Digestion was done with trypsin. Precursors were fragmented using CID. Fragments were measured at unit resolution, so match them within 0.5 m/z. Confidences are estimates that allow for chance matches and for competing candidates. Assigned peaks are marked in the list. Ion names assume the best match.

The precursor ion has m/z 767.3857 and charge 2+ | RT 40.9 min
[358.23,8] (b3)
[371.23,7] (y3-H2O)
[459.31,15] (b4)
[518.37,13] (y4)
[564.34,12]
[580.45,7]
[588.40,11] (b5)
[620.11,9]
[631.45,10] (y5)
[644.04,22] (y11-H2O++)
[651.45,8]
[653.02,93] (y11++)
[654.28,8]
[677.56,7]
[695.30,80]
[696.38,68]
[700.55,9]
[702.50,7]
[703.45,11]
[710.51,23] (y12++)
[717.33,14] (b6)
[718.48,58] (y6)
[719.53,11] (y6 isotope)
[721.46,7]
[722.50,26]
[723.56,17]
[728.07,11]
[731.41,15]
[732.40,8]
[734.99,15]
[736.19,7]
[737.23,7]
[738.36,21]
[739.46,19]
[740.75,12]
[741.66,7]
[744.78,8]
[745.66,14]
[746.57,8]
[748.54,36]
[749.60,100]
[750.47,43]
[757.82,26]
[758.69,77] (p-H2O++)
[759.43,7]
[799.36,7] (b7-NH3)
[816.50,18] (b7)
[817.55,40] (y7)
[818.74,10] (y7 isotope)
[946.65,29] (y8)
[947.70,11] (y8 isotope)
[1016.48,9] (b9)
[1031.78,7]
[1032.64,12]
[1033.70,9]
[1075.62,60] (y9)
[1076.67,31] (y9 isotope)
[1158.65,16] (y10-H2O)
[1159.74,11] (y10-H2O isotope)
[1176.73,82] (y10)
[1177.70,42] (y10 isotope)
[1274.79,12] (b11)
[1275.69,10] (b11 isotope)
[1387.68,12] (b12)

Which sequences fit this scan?
1. NDKTEEVSLEELK (prob. 0.99)

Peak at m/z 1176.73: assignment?
The ion y10 gives the peak at m/z 1176.73; it corresponds to the last 10 residues (TEEVSLEELK), charge 1+.